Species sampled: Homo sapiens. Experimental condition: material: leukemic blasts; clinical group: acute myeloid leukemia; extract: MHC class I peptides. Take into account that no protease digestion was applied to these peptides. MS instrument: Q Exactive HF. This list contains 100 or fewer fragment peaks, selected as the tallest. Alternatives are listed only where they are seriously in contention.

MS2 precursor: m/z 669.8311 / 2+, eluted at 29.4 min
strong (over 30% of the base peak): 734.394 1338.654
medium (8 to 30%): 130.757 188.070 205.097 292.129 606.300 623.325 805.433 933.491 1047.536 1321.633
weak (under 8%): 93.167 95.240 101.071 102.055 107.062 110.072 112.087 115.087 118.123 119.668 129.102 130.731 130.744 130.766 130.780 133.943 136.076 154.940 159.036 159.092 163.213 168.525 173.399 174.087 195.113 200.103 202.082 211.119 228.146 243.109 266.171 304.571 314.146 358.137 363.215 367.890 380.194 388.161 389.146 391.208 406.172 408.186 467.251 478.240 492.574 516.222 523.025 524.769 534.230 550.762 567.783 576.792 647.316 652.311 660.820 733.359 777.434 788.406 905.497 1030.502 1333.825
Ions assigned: y1 +W (205.10); y2 +S (292.13); y3 +N (406.17); y4 +Q (534.23); y6 +KA (733.36); b2 +RA (228.15); b3 +Y (391.21); b4 +S (478.24); b5 +Q (606.30); b6 +K (734.39); b7 +A (805.43); b8 +Q (933.49); b8^2+ (467.25); b9 +N (1047.54); b10^2+ +S (567.78); y3-H2O (388.16); y3-NH3 (389.15); y4-H2O (516.22); b2-NH3 (211.12); b7-NH3 (788.41); b9-NH3 (1030.50); a3 (363.22); a7 (777.43); a8 (905.50); precursor-H2O^2+ (660.82); precursor (1338.65); internal NS-CO (174.09); internal AQ (200.10); internal NS (202.08); internal QN (243.11); internal AQN (314.15); imm. Q (101.07); imm. R-NH3 (112.09); imm. Y (136.08); imm. W (159.09)
First choice: RAYSQKAQNSW
Reliability: 0.99
Elemental formula: C58H87N19O18
Precursor mass error: +0.0 ppm
Matched intensity: 75%
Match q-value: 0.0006
Source protein: Protein KRI1 homolog (KRI1, Q8N9T8)
Position in protein: 571-581
Taxon: Homo sapiens